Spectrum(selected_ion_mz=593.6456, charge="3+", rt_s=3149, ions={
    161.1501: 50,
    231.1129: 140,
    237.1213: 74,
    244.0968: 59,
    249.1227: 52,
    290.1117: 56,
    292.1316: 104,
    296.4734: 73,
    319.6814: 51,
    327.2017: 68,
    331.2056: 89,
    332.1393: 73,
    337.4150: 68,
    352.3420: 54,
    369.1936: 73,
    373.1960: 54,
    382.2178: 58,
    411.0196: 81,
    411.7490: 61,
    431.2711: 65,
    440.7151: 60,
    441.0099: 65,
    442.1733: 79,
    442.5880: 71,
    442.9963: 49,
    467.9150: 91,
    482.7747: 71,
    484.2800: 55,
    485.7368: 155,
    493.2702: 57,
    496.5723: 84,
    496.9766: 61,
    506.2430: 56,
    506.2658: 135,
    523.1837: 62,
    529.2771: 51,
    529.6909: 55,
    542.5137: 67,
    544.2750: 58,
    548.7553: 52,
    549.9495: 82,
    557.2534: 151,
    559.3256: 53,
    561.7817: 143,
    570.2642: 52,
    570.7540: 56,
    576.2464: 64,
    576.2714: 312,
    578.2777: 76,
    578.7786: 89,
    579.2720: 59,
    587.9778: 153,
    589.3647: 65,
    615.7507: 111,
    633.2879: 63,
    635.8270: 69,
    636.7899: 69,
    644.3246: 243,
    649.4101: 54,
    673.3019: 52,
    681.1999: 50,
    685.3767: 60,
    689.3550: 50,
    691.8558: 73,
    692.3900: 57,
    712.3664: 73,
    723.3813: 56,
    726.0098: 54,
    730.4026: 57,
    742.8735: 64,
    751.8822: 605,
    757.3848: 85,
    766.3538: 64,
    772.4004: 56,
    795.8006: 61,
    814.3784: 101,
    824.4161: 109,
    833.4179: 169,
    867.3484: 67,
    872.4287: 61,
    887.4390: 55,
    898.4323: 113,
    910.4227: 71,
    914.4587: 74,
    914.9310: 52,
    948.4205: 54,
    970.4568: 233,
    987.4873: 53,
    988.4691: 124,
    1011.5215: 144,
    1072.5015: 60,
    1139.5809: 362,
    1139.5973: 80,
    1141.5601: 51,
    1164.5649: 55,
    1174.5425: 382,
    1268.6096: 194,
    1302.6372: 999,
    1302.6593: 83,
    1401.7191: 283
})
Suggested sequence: IYTVYQLSHDIDVGR
Confidence: 99%
Modified residues: none | Molecular formula: C80H123N21O25 | Mass error: +8.5 ppm | Backbone bonds with an ion: 9 of 14 | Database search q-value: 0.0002 | From protein: tRNA (32-2'-O)-methyltransferase regulator THADA (THADA, Q6YHU6) | Protein positions: 773-787 | Organism: Homo sapiens | Order not shown by the fragments: S8-D10, I11-D12, V13-R15
Peak identities:
m/z 331.2056: y3
m/z 440.7151: y8-H2O++
m/z 506.2658: y9++
m/z 544.2750: b9-H2O++
m/z 559.3256: y5
m/z 561.7817: y10-NH3++
m/z 742.8735: y13-H2O++
m/z 751.8822: y13++
m/z 824.4161: y14-H2O++
m/z 833.4179: y14++
m/z 898.4323: y8
m/z 1011.5215: y9
m/z 1139.5809: y10
m/z 1302.6372: y11
m/z 1401.7191: y12

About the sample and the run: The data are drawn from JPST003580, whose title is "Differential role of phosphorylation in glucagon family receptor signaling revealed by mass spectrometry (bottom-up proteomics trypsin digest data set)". The sample was prepared from Homo sapiens. Conditions of this sample: strain: FreeStyle 293-F; material: cells; treatment: vehicle (DMSO); time: 10 min. The peptides result from digestion with trypsin.